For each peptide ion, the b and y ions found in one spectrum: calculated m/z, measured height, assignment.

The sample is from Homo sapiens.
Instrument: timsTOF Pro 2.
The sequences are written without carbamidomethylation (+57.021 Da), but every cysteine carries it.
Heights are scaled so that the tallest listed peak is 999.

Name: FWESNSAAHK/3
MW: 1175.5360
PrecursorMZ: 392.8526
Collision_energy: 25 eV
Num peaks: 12
257.1426 363 y5^2
284.1717 441 y2
334.1550 376 b2
355.2088 350 y3
357.6801 344 y7^2
426.2459 298 y4
463.1976 305 b3
513.2780 804 y5
627.3209 266 y6
664.2725 337 b5
714.3529 999 y7
843.3955 65 y8

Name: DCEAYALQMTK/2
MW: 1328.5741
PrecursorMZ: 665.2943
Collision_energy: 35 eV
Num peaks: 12
276.0649 999 b2
379.2010 528 y3
405.1075 519 b3
476.1446 245 b4
507.2596 443 y4
620.3436 848 y5
691.3807 386 y6
710.2450 94 b6
823.3291 386 b7
854.4440 207 y7
925.4811 377 y8
1054.5238 217 y9

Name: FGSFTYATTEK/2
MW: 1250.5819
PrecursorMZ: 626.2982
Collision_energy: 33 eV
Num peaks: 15
205.0972 480 b2
276.1554 440 y2
292.1292 689 b3
377.2031 829 y3
439.1976 130 b4
478.2508 480 y4
540.2453 250 b5
549.2878 609 y5
703.3086 430 b6
712.3512 909 y6
774.3457 220 b7
813.3989 999 y7
960.4673 110 y8
1047.4993 240 y9
1104.5208 559 y10

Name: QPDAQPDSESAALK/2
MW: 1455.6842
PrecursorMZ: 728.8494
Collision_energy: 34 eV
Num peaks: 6
260.1969 282 y2
412.1827 282 b4
540.2413 256 b5
705.3777 640 y7
917.4575 999 y9
1045.5160 256 y10

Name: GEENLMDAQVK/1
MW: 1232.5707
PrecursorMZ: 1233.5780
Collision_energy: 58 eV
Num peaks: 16
246.1812 675 y2
316.1139 959 b3
374.2398 513 y3
430.1569 688 b4
445.2769 648 y4
543.2409 149 b5
560.3038 688 y5
674.2814 472 b6
691.3444 567 y6
789.3083 283 b7
804.4284 513 y7
860.3455 432 b8
918.4713 999 y8
988.4041 446 b9
1047.5139 149 y9
1087.4724 635 b10

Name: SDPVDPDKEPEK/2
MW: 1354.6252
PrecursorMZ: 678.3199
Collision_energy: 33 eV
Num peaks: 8
300.1190 730 b3
373.2082 845 y3
514.2144 442 b5
630.3457 999 y5
842.4254 192 y7
957.4524 730 y8
983.4316 211 b9
1056.5208 480 y9